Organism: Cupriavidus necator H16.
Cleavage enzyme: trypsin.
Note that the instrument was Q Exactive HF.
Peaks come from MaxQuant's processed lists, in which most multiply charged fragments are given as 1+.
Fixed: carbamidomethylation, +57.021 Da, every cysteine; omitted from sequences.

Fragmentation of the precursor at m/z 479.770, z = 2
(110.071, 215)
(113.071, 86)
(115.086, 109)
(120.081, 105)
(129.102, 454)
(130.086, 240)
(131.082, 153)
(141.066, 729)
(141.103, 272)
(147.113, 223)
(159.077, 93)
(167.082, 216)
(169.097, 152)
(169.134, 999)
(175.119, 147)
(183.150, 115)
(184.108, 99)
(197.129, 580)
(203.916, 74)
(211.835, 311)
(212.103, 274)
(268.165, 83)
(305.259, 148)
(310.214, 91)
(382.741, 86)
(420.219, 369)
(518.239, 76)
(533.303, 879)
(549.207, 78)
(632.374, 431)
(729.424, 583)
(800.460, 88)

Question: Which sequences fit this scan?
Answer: GTAPVLTSGR [very strong, 99%]

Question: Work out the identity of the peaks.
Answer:
- 169.13: internal PV-CO
- 533.30: y5
- 141.07: b2-H2O
- 729.42: y7
- 197.13: internal PV
- 632.37: y6
- 420.22: y4
- 212.10: b3-H2O
- 141.10: internal AP-CO
- 131.08: a2
- 169.10: internal AP
- 175.12: y1
- 159.08: b2
- 310.21: internal PVL
- 800.46: y8
- 268.17: internal APV

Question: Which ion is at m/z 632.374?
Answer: m/z 632.374 is labelled y6, which refers to the last 6 residues (VLTSGR), charge 1+.

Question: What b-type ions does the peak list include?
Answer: b2.